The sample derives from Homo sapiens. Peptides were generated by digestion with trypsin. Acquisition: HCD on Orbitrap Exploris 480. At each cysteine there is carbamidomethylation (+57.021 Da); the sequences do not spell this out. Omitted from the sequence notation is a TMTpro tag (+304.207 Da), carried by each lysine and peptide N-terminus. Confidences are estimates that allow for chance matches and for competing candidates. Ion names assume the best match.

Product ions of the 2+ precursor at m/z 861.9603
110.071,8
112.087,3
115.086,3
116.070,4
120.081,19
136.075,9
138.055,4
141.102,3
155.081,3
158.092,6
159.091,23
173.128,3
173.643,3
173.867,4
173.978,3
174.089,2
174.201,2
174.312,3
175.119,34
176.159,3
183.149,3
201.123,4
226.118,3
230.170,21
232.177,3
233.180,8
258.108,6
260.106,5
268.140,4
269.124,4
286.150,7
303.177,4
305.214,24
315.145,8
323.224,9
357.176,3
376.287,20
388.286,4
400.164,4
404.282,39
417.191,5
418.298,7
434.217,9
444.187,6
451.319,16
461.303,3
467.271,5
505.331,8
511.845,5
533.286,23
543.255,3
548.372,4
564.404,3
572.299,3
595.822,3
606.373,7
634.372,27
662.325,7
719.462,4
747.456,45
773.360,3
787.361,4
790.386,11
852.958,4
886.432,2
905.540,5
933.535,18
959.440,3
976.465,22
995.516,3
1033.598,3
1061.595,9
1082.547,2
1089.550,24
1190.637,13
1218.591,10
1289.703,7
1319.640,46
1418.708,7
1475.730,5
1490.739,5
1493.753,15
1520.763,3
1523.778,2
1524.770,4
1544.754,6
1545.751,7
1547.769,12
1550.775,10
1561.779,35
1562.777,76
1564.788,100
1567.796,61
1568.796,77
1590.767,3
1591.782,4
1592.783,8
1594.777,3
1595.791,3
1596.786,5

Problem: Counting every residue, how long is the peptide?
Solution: 11 residues long.

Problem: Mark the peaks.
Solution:
* 175.12 = y1 +R
* 303.18 = y2 +Q
* 434.22 = y3 +M
* 533.29 = y4 +V
* 662.33 = y5 +E
* 790.39 = y6 +Q
* 976.47 = y7 +W
* 1089.55 = y8 +I
* 1218.59 = y9 +E
* 1319.64 = y10 +T
* 404.28 = b1 +V
* 505.33 = b2 +T
* 634.37 = b3 +E
* 747.46 = b4 +I
* 933.54 = b5 +W
* 1061.60 = b6 +Q
* 1190.64 = b7 +E
* 1289.70 = b8 +V
* 158.09 = y1-NH3
* 286.15 = y2-NH3
* 417.19 = y3-NH3
* 773.36 = y6-NH3
* 959.44 = y7-NH3
* 376.29 = a1
* 606.37 = a3
* 719.46 = a4
* 905.54 = a5
* 1033.60 = a6
* 852.96 = precursor-H2O++
* 357.18 = QEV internal
* 444.19 = WQE internal
* 543.26 = WQEV internal
* 112.09 = immonium R-NH3
* 159.09 = immonium W
* 305.21 = cleaved tag

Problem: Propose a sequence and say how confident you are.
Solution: VTEIWQEVMQR (confident)

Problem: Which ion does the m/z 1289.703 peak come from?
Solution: The ion at m/z 1289.703 is b8, corresponding to the first 8 residues (VTEIWQEV), charge 1+.

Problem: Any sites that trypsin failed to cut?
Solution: None present.

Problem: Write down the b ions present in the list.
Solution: b1, b2, b3, b4, b5, b6, b7 and b8.

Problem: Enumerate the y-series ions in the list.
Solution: y1, y2, y3, y4, y5, y6, y7, y8, y9 and y10.